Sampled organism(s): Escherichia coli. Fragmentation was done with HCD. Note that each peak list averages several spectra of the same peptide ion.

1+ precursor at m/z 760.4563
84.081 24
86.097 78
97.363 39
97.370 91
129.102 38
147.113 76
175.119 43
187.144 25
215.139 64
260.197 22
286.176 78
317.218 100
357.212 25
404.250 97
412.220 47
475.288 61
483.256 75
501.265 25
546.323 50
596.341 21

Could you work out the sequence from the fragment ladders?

The precursor appears at m/z 760.4563 with charge 1+; its neutral mass is 759.449 Da.

The y series goes from the C-terminus, and its starting value is water plus a proton (19.018):
y1 147.113: +128.095 = K
y2 260.197: +113.084 = L/I
y3 317.218: +57.021 = G
y4 404.250: +87.032 = S
y5 475.288: +71.038 = A
y6 546.323: +71.035 = A
Subtracting the last y ion from MH+: 214.13 = a gap (could be L/I + T, in either order)

Series: b; read from: N-terminus; start: a proton (1.007):
b2 215.139: +214.132 = a gap (could be L/I + T, in either order)
b3 286.176: +71.037 = A
b4 357.212: +71.036 = A
b6 501.265: +144.053 = a gap (could be G + S, in either order)
Step from the final b ion to the whole peptide (MH+ - H2O): 241.18 = a gap (could be K + L/I, in either order)

These singly charged ions give only part of the sequence: <gap 214.132>AASGLK. Any L could be I.

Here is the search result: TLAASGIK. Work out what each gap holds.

214.132: TL, 214.132 by calculation
Calculated mass 759.449 Da; observed 759.449 Da.

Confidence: very strong, 99%
Assignments:
- y1, 147.113
- y2, 260.197
- y3, 317.218
- y4, 404.250
- y5, 475.288
- y6, 546.323
- b2, 215.139
- b3, 286.176
- b4, 357.212
- b6, 501.265
- y1-H2O, 129.102
- b6-H2O, 483.256
- b7-H2O, 596.341
- a2, 187.144
- immonium K-NH3, 84.081
- immonium L/I, 86.097